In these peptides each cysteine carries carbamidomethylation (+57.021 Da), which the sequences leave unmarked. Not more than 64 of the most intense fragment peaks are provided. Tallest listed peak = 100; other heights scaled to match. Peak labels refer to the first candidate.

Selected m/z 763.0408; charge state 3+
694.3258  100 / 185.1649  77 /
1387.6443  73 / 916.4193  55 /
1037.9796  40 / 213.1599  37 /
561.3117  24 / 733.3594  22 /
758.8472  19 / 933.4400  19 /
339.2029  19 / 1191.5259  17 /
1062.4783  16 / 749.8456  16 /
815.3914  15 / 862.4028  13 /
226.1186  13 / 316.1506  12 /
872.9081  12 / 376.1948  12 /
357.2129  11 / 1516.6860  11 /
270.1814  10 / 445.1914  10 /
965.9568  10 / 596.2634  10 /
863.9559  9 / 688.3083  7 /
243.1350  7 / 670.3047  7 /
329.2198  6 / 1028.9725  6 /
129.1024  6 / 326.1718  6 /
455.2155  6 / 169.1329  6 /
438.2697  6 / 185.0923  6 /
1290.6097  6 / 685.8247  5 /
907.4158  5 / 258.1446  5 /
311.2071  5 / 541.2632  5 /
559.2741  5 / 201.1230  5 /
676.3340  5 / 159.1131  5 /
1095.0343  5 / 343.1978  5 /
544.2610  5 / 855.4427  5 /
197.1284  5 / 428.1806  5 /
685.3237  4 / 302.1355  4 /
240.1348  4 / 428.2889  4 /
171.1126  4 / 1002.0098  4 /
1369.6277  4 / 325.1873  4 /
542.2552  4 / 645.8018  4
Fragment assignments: 376.19 y4, 561.31 y6, 676.33 y7, 733.36 y8, 862.40 y9, 933.44 y10, 1062.48 y11, 1191.53 y12, 596.26 y12++, 645.80 y13++, 1387.64 y14, 694.33 y14++, 1516.69 y15, 758.85 y15++, 815.39 y16++, 872.91 y17++, 916.42 y18++, 965.96 y19++, 1037.98 y21++, 213.16 b2, 270.18 b3, 357.21 b4, 1369.63 y14-H2O, 685.32 y14-H2O++, 749.85 y15-H2O++, 907.42 y18-H2O++, 1028.97 y21-H2O++, 339.20 b4-H2O, 438.27 b5-H2O, 185.16 a2, 329.22 a4, 169.13 int(PV-CO), 171.11 int(LG), 197.13 int(PV), 240.13 int(LGS-H2O), 243.14 int(LE), 258.14 int(LGS), 302.14 int(VSD), 316.15 int(SDL), 326.17 int(EPV), 445.19 int(SDLE), 455.22 int(DLEP), 685.82 y14-H2O++ M+1
Peptide candidates:
- VLGSVSDLEPVEEAEGDGKGGSR (high)
Modified residues: none
Formula: C94H155N27O39
Precursor error: +1.3 ppm
Precursor neutral mass: 2286.101 Da

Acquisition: The sample: run type: standard. Fragmentation was done with HCD. The peptides are synthetic standards.